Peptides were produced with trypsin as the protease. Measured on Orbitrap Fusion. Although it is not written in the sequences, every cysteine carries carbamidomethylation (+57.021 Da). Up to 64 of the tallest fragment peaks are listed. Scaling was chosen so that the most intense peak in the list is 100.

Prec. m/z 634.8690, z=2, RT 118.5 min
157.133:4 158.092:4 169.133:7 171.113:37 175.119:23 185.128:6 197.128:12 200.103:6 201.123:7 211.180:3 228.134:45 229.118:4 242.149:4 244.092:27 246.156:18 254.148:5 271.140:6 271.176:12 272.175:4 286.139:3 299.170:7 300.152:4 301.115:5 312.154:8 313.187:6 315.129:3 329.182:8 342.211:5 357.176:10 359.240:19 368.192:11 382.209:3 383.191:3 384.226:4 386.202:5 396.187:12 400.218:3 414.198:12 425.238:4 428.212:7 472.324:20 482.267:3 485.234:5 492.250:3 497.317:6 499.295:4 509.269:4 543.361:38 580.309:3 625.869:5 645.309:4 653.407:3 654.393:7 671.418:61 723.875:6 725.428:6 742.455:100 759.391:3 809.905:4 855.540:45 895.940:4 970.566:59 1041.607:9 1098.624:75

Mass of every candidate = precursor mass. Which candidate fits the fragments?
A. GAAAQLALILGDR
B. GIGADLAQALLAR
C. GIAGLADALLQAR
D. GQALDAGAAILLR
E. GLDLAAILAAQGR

B
b and y ions matched in the spectrum: 3 for A, 15 for B, 8 for C, 2 for D and 5 for E.

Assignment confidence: high
Ions assigned: 742.455 -> y7 | 1098.624 -> y11 | 671.418 -> y6 | 970.566 -> y9 | 228.134 -> b3 | 855.540 -> y8 | 543.361 -> y5 | 171.113 -> b2 | 244.092 -> internal-GAD | 175.119 -> y1 | 472.324 -> y4 | 359.240 -> y3 | 246.156 -> y2 | 396.187 -> b5-H2O | 414.198 -> b5 | 271.176 -> a4 | 357.176 -> internal-IGAD | 1041.607 -> y10 | 299.170 -> b4 | 201.123 -> internal-DL-CO | 654.393 -> y6-NH3 | 428.212 -> internal-DLAQ | 200.103 -> internal-AQ | 185.128 -> internal-LA | 725.428 -> y7-NH3 | 271.140 -> internal-AQA | 313.187 -> internal-LAQ | 386.202 -> a5 | 625.869 -> precursor-H2O++ | 342.211 -> y3-NH3 | 384.226 -> internal-LAQA | 229.118 -> internal-DL | 509.269 -> b6-H2O | 157.133 -> internal-LA-CO | 158.092 -> y1-NH3 | 242.149 -> internal-IGA | 580.309 -> b7-H2O